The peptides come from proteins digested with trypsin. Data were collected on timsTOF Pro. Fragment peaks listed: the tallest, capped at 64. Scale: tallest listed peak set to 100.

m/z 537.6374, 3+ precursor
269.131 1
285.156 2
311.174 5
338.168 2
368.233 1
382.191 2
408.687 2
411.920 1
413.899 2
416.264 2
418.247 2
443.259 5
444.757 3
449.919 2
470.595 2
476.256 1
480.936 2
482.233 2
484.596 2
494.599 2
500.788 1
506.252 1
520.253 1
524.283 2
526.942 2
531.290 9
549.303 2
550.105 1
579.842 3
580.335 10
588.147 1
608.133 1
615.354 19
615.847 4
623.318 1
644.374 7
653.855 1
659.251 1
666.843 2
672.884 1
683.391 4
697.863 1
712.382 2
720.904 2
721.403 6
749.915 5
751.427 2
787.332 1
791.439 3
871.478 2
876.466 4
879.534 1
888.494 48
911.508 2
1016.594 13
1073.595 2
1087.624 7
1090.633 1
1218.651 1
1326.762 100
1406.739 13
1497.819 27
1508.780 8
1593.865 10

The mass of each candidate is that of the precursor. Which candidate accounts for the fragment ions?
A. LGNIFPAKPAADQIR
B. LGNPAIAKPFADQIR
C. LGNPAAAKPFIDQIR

(C)

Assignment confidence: high
Ion assignments: 285.156 [b3] | 311.174 [int(PAAA)] | 368.233 [int(AAKP)] | 416.264 [y3] | 444.757 [y7 2+] | 480.936 [y13 3+] | 524.283 [b6] | 531.290 [y4] | 579.842 [y10 2+] | 615.354 [y11 2+] | 644.374 [y5] | 712.382 [y13-NH3 2+] | 720.904 [y13 2+] | 791.439 [y6] | 871.478 [y7-NH3] | 888.494 [y7] | 1016.594 [y8] | 1087.624 [y9] | 1326.762 [y12] | 1497.819 [y14]